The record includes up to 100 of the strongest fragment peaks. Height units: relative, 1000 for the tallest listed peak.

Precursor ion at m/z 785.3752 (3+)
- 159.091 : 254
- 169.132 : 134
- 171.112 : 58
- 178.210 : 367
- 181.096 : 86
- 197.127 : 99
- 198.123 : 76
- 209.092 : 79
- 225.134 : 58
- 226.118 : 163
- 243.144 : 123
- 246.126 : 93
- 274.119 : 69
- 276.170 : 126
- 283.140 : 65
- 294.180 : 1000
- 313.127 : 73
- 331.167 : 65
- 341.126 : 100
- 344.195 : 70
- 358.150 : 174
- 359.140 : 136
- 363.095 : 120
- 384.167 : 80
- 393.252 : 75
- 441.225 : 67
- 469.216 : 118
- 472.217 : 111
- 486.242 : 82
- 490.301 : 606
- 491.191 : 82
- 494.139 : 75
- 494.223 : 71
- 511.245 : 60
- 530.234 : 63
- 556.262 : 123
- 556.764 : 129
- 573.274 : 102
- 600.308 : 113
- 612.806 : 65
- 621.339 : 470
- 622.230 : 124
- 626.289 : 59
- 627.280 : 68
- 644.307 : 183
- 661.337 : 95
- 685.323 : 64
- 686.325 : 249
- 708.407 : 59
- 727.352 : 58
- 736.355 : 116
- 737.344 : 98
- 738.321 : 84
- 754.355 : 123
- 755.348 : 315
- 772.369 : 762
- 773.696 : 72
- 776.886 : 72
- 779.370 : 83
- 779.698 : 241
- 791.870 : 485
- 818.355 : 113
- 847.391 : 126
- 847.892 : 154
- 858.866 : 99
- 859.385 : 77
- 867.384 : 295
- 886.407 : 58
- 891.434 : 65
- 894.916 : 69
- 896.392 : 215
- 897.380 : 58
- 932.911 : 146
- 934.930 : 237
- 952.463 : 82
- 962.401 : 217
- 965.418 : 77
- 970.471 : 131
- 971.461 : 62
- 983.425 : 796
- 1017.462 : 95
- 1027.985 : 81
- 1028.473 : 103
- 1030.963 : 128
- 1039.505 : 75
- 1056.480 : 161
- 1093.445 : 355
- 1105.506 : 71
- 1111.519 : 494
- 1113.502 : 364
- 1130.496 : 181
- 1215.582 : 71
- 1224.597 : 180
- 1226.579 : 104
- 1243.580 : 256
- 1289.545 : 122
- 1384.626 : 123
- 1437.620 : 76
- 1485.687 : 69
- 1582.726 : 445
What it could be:
1. KNGWSAQPTC(cam)IKSC(cam)DMPVFK [0.99]
Elemental formula: C102H160N28O30S3 | Matched intensity: 72% | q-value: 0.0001 | Measured neutral mass: 2353.104 Da | Order not shown by the fragments: F19-K20
Explained peaks: 159.091: imm(W), 197.127: y3++, 225.134: b2-H2O, 226.118: b2-NH3, 243.144: b2, 274.119: WS internal, 276.170: y2-H2O, 283.140: b3-NH3, 294.180: y2, 344.195: PVF internal, 358.150: NGW internal, 363.095: SC(cam)D internal, 393.252: y3, 469.216: b4-NH3, 472.217: PTC(cam)I internal, 486.242: b4, 490.301: y4, 491.191: KSC(cam)D internal, 556.262: y9++, 556.764: y9++ isotope, 573.274: b5, 612.806: y10++, 621.339: y5, 627.280: b6-NH3, 644.307: b6, 736.355: y6, 754.355: b7-H2O, 755.348: b7-NH3, 772.369: b7, 779.370: p-H2O+++, 779.698: p-NH3+++, 791.870: y13++, 847.391: y14-NH3++, 847.892: y14-NH3++ isotope, 858.866: b15-NH3++, 867.384: b15++, 896.392: y7, 932.911: b16++, 934.930: y16++, 952.463: b9-H2O, 965.418: y8-H2O, 970.471: b9, 983.425: y8, 1027.985: y17++, 1030.963: b18++, 1056.480: y18++, 1111.519: y9, 1113.502: y19++, 1130.496: b10, 1215.582: a11, 1224.597: y10, 1243.580: b11, 1384.626: y11, 1485.687: y12, 1582.726: y13

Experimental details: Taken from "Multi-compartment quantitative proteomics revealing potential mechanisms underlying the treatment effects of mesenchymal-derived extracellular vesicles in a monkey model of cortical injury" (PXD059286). Sample species: Macaca mulatta. High Select depletion of abundant plasma proteins, detergent-cocktail extraction, precipitation and on-pellet trypsin digestion (SEPOD); nano-LC on 65 cm CSH C18 column, 180 min gradient, Orbitrap Fusion Lumos DDA, 240k MS1, HCD MS2 in Orbitrap. The proteins underwent trypsin digestion. Acquisition: HCD on Orbitrap Fusion Lumos.